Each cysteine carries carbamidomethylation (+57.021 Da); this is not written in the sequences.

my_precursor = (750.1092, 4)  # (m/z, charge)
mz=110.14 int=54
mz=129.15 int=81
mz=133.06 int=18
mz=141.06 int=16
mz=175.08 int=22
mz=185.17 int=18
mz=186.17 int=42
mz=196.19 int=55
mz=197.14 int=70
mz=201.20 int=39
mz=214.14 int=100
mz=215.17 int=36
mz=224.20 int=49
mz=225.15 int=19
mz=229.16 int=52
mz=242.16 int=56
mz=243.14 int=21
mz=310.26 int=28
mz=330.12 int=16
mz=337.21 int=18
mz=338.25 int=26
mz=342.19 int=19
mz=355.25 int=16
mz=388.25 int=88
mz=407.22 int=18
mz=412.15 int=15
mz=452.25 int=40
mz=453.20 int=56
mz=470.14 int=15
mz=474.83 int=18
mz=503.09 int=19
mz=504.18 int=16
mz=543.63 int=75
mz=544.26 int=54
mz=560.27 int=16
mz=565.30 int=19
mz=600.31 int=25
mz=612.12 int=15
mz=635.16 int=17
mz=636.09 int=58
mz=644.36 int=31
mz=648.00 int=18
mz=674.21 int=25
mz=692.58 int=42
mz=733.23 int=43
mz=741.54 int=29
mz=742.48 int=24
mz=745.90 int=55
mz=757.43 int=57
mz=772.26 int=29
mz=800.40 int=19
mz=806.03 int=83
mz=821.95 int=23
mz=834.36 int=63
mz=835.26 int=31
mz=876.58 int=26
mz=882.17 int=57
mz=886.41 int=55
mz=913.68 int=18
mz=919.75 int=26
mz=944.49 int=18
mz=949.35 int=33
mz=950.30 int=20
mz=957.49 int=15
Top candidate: QLIDITGKNQDECVIALHDCNGDVNR (99%)
Mods: only the fixed ones | Observed mass: 2996.408 Da | Order not fixed by the main ion series: K8-D11, C13-V14, I15-A16, L17-H18, V24-N25
Peak assignments:
mz=110.14 int=54 immonium H
mz=129.15 int=81 none
mz=133.06 int=18 none
mz=141.06 int=16 none
mz=175.08 int=22 y1
mz=185.17 int=18 none
mz=186.17 int=42 none
mz=196.19 int=55 none
mz=197.14 int=70 none
mz=201.20 int=39 none
mz=214.14 int=100 a2
mz=215.17 int=36 none
mz=224.20 int=49 none
mz=225.15 int=19 none
mz=229.16 int=52 none
mz=242.16 int=56 b2
mz=243.14 int=21 none
mz=310.26 int=28 none
mz=330.12 int=16 none
mz=337.21 int=18 b3-H2O
mz=338.25 int=26 none
mz=342.19 int=19 none
mz=355.25 int=16 b3
mz=388.25 int=88 y3
mz=407.22 int=18 none
mz=412.15 int=15 none
mz=452.25 int=40 none
mz=453.20 int=56 none
mz=470.14 int=15 b4
mz=474.83 int=18 none
mz=503.09 int=19 y4
mz=504.18 int=16 none
mz=543.63 int=75 none
mz=544.26 int=54 none
mz=560.27 int=16 y5
mz=565.30 int=19 b5-H2O
mz=600.31 int=25 y10++
mz=612.12 int=15 none
mz=635.16 int=17 none
mz=636.09 int=58 none
mz=644.36 int=31 none
mz=648.00 int=18 none
mz=674.21 int=25 y6
mz=692.58 int=42 y12++
mz=733.23 int=43 none
mz=741.54 int=29 b7
mz=742.48 int=24 none
mz=745.90 int=55 prec-H2O++++
mz=757.43 int=57 none
mz=772.26 int=29 y20+++
mz=800.40 int=19 none
mz=806.03 int=83 y21+++
mz=821.95 int=23 y14++
mz=834.36 int=63 y7
mz=835.26 int=31 y7 isotope
mz=876.58 int=26 none
mz=882.17 int=57 none
mz=886.41 int=55 y15++
mz=913.68 int=18 none
mz=919.75 int=26 y24+++
mz=944.49 int=18 none
mz=949.35 int=33 y8
mz=950.30 int=20 y8 isotope
mz=957.49 int=15 y25+++

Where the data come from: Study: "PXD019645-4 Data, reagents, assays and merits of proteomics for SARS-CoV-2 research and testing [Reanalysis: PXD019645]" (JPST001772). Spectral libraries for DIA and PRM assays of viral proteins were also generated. Digestion of the proteins employed trypsin. Instrument used: Orbitrap Fusion Lumos. Expect fragment mass errors of up to 0.5 m/z.